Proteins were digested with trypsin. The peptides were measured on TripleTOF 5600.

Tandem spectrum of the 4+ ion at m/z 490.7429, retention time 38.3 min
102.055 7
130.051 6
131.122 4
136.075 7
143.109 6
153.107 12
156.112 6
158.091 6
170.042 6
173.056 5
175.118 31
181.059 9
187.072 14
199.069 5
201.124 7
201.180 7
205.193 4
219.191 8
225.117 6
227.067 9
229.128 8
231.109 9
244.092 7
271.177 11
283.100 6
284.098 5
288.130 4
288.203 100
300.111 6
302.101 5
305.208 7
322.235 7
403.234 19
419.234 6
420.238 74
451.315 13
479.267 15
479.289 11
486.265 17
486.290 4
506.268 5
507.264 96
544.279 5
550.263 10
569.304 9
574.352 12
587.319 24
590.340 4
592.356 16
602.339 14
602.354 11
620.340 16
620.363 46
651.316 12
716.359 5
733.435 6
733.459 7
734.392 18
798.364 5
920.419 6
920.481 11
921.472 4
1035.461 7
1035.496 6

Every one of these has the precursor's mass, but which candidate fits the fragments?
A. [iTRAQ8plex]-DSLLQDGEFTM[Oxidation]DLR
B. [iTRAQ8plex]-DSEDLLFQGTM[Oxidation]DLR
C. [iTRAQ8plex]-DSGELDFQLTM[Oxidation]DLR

Choose A, [iTRAQ8plex]-DSLLQDGEFTM[Oxidation]DLR.

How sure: very strong
Peak labels:
* 175.118 = y1
* 288.203 = y2
* 403.234 = y3
* 550.263 = y4
* 651.316 = y5
* 420.238 = b1
* 507.264 = b2
* 620.363 = b3
* 733.435 = b4
* 158.091 = y1-NH3
* 271.177 = y2-NH3
* 486.265 = y4-CH4SO
* 602.339 = b3-H2O
* 592.356 = a3
* 173.056 = internal-DG
* 187.072 = internal-GE
* 201.124 = internal-SL
* 244.092 = internal-QD
* 102.055 = Imm-E